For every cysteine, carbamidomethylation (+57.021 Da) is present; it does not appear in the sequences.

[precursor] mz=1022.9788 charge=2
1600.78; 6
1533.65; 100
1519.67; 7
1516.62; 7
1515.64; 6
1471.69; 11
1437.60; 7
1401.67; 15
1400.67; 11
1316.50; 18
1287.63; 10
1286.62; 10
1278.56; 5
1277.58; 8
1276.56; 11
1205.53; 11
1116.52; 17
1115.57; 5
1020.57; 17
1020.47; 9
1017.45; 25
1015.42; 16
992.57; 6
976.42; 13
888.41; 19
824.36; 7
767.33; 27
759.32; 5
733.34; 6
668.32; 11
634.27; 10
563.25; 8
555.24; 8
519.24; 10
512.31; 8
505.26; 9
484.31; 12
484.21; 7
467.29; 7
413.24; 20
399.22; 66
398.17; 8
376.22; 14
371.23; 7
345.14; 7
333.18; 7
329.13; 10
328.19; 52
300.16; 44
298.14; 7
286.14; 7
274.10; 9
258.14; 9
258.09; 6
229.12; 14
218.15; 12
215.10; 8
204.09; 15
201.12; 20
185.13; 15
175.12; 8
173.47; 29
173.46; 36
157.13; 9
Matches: {"VDIALPCATQNEVDGEDAK": "99%"}
PTMs: only the fixed ones | Formula: C84H137N23O34S | Calculated mass: 2043.9419 Da | Precursor error: +0.6 ppm | Matched intensity: 50% | Bonds covered: 12 of 18 | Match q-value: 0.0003 | Measured neutral mass: 2043.943 Da | Residues the ladder does not order: V1-D2, P6-C7, T9-Q10, N11-E12, G15-E16, A18-K19
Fragment matches:
mz,ion
201.12,y2-NH3
215.10,b2
218.15,y2
300.16,int. DIA
328.19,b3
329.13,int. PCA
333.18,y3
371.23,a4
399.22,b4
413.24,int. DIAL
484.31,a5
512.31,b5
519.24,y5
634.27,y6
733.34,y7
767.33,y14++
976.42,y9
1205.53,y11
1276.56,y12
1515.64,y14-H2O
1516.62,y14-NH3
1533.65,y14

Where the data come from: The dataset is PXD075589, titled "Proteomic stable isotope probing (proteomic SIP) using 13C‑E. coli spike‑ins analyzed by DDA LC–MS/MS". Conditions of this sample: organism: mouse gut microbiome with Escherichia coli spike-in; material: feces peptides spiked with E. coli peptides; treatment: 13C-labeled E. coli peptide spike-in; dose: 2 atom% 13C. The protease here was trypsin. The measurements used Orbitrap Fusion as the mass spectrometer and HCD for fragmentation.